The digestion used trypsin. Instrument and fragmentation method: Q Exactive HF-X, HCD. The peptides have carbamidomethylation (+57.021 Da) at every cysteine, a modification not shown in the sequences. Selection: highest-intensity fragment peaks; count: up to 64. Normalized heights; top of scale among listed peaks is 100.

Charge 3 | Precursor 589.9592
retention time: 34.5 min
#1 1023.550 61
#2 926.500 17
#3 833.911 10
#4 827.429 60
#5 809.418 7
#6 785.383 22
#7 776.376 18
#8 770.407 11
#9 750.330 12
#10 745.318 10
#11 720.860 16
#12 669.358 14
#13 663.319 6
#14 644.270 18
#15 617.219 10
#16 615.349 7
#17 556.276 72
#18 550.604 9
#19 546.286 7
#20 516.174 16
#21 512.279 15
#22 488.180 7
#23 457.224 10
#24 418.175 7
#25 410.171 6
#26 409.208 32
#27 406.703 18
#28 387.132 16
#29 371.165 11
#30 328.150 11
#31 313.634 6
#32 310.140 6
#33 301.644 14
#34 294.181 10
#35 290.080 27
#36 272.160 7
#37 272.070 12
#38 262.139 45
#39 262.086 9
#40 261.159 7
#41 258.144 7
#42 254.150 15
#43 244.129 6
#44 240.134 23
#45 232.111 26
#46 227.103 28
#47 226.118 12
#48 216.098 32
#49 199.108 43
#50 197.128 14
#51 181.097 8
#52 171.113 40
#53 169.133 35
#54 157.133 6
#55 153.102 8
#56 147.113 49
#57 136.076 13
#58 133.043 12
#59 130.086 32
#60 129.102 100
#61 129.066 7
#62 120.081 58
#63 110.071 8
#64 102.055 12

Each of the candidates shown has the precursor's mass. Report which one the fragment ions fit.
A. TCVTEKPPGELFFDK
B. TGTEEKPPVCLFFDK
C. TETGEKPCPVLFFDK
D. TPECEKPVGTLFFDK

Candidate D. The counts of b and y ions that match are 8 for A, 6 for B, 6 for C and 18 for D.

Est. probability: 0.99
Fragment ions:
imm. E: 102.055
imm. F: 120.081
y1-H2O: 129.102
y1-NH3: 130.086
imm. C(cam): 133.043
y1: 147.113
PV-CO internal: 169.133
a2: 171.113
b2-H2O: 181.097
PV internal: 197.128
b2: 199.108
PE internal: 227.103
EK-H2O internal: 240.134
y2-H2O: 244.129
PVG internal: 254.150
EK internal: 258.144
LF internal: 261.159
EC-CO internal: 262.086
y2: 262.139
EC-H2O internal: 272.070
GTL internal: 272.160
EC internal: 290.080
b3-H2O: 310.140
b3: 328.150
PEC internal: 387.132
y3: 409.208
FFD internal: 410.171
CEK internal: 418.175
b4: 488.180
y9++: 512.279
PECE internal: 516.174
y4: 556.276
PVGTLF internal: 615.349
b5: 617.219
PECEK internal: 644.270
y5: 669.358
y12++: 720.860
b6: 745.318
y6: 770.407
y13-H2O++: 776.376
y13++: 785.383
y7-H2O: 809.418
y7: 827.429
y14++: 833.911
y8: 926.500
y9: 1023.550